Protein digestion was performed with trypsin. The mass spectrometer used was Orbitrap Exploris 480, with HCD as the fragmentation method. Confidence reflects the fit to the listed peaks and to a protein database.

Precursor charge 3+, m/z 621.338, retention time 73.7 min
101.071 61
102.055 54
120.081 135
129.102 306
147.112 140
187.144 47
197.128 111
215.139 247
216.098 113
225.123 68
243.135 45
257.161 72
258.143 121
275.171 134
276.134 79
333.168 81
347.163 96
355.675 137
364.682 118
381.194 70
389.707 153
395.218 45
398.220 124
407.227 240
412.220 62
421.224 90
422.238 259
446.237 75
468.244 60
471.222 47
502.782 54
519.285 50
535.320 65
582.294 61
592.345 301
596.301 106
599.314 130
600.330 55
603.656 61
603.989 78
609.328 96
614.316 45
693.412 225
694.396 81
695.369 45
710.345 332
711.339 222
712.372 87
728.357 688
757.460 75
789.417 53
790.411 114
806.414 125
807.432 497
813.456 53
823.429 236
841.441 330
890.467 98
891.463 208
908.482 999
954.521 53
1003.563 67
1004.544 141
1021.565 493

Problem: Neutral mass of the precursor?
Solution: The expression (m/z − 1.00728) × 3 evaluates to 1860.992 Da.

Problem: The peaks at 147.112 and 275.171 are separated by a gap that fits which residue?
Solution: It works out to 128.059, which fits glutamine (Q) (residue mass 128.059).

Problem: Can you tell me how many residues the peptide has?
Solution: Its length is 16 residues.

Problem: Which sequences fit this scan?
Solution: ELKDQNILTNTGLFQK
P(correct): 0.99

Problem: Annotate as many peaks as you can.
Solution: 101.07 Imm-Q, 102.06 a1+, 120.08 Imm-F, 129.10 y1-H2O+, 147.11 y1+, 215.14 a2+, 216.10 TN internal, 225.12 b2-H2O+, 243.14 b2+, 257.16 y2-H2O+, 258.14 y2-NH3+, 275.17 y2+, 276.13 FQ internal, 355.68 b6-H2O++, 364.68 b6++, 395.22 y7-H2O++, 412.22 b7-H2O++, 421.22 b7++, 422.24 y3+, 446.24 GLFQ internal, 468.24 b4-H2O+, 471.22 DQNI internal, 519.29 b9-H2O++, 535.32 y4+, 592.35 y5+, 596.30 b5-H2O+, 614.32 b5+, 710.35 b6-H2O+, 712.37 b13-NH3++, 728.36 b6+, 789.42 y7-H2O+, 790.41 y7-NH3+, 807.43 y7+, 823.43 b7-H2O+, 841.44 b7+, 890.47 y8-H2O+, 891.46 y8-NH3+, 908.48 y8+, 954.52 b8+, 1003.56 y9-H2O+, 1004.54 y9-NH3+, 1021.57 y9+

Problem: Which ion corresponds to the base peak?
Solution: m/z 908.482, ion y8+, the last 8 residues (TNTGLFQK), charge 1+.

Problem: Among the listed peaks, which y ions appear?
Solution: y1, y2, y3, y4, y5, y7, y8 and y9.